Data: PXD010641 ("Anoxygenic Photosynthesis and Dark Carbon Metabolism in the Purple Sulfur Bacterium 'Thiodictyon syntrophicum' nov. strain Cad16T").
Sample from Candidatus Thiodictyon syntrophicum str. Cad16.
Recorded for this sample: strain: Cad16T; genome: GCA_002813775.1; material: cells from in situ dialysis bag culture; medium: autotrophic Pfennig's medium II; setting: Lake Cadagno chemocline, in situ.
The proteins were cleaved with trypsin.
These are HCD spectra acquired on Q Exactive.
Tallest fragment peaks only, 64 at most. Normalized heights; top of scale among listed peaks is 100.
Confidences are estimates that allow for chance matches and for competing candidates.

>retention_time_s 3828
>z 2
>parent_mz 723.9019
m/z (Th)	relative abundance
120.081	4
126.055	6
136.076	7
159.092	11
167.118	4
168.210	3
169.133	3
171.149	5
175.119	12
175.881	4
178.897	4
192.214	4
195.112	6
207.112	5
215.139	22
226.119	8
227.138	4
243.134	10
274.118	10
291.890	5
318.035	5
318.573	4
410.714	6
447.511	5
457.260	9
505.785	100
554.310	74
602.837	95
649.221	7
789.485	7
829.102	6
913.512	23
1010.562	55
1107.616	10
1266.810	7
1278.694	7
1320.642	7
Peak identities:
ion	m/z
y1	175.12
y9	913.51
y9^2+	457.26
y10	1010.56
y10^2+	505.79
y11	1107.62
y11^2+	554.31
y12^2+	602.84
b2	243.13
a2	215.14
int PP-CO	167.12
int PP	195.11
Peptide: EIPPPPVTVGIGDR
Confidence: 0.90
Modifications: none; Calculated monoisotopic mass: 1445.7878 Da; Backbone bonds with an ion: 5 of 13; From protein: SD-repeat containing protein B domain-containing protein (THSYN_24390, A0A2K8UDV8); Protein positions: 1097-1110; Precursor neutral mass: 1445.789 Da; Order not fixed by the main ion series: E1-I2, P6-D13